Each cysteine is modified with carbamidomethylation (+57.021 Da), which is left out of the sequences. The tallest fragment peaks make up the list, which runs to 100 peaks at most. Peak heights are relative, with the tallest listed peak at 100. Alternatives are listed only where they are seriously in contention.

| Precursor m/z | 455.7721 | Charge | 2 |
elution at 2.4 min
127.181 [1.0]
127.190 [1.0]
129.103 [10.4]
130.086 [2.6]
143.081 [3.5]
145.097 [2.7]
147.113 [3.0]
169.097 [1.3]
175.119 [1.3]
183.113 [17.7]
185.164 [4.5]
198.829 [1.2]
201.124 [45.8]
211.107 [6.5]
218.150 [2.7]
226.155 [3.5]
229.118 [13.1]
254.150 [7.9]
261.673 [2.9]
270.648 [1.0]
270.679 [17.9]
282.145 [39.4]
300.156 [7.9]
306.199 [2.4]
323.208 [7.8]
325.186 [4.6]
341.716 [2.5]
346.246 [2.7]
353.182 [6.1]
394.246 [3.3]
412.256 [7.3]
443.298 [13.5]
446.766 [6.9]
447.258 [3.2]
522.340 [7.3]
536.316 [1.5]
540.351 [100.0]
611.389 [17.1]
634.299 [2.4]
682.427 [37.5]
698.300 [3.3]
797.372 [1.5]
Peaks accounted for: 129.103 [y1-H2O]; 130.086 [y1-NH3]; 143.081 [internal AA]; 147.113 [y1]; 169.097 [internal AP]; 201.124 [a2]; 211.107 [b2-H2O]; 218.150 [y2]; 226.155 [internal PK]; 229.118 [b2]; 270.679 [y5²⁺]; 282.145 [b3-H2O]; 300.156 [b3]; 306.199 [y6²⁺]; 323.208 [internal PPK]; 341.716 [y7²⁺]; 346.246 [y3]; 353.182 [b4-H2O]; 394.246 [internal APPK]; 443.298 [y4]; 446.766 [parent-H2O²⁺]; 447.258 [parent-NH3²⁺]; 540.351 [y5]; 611.389 [y6]; 682.427 [y7]
Interpretation: EVAAPPKAK
Certainty: 0.99
Chemical formula: C41H71N11O12 | Calculated monoisotopic mass: 909.5284 Da | Precursor mass error: +1.4 ppm | Share of listed intensity explained: 84% | Bonds covered: 7 of 8 | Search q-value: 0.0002 | Order taken from the database: E1-V2

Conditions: Enzyme: trypsin. The method of fragmentation was HCD.